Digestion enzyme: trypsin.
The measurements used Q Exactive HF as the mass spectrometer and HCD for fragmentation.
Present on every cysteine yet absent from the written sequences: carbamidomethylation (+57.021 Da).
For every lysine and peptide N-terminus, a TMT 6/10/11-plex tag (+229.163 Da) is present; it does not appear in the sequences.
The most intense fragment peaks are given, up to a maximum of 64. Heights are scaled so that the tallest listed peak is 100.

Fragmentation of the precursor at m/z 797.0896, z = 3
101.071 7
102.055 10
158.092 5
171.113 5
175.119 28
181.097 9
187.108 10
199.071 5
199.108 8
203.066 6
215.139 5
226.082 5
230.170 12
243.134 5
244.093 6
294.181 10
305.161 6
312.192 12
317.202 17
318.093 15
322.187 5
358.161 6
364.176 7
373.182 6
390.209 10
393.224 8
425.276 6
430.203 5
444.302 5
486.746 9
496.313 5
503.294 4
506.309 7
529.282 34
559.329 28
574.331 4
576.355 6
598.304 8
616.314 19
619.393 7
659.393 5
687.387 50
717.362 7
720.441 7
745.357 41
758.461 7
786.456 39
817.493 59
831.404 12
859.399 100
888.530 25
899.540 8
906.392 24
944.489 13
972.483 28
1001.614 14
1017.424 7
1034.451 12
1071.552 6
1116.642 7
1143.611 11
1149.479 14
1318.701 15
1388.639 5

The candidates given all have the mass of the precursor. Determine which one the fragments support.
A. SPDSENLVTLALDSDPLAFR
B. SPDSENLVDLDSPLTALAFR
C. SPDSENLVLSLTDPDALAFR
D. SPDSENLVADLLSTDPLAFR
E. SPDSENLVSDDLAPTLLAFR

E. b and y ions matched in the spectrum: 12 for A, 13 for B, 12 for C, 12 for D and 19 for E.

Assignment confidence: 0.99
Peaks accounted for: 859.399 = b6, 817.493 = y7, 745.357 = b5, 529.282 = b3, 972.483 = b7, 175.119 = y1, 888.530 = y8, 616.314 = b4, 317.202 = b1, 1318.701 = y12, 318.093 = SDD internal, 1001.614 = y9, 944.489 = a7, 230.170 = cleaved tag, 831.404 = a6, 312.192 = PTL internal, 102.055 = imm E, 294.181 = PTL-18 internal, 187.108 = VS internal, 181.097 = PT-18 internal, 199.108 = PT internal, 393.224 = y3, 598.304 = b4-18, 1116.642 = y10, 506.309 = y4, 717.362 = a5, 619.393 = y5, 720.441 = y6, 1071.552 = b8, 203.066 = DS internal, 425.276 = PTLL internal, 244.093 = EN internal, 305.161 = y2-17, 322.187 = y2, 226.082 = EN-18 internal, 158.092 = y1-17, 496.313 = PTLLA internal, 171.113 = PT-28 internal, 1388.639 = b11, 215.139 = TL internal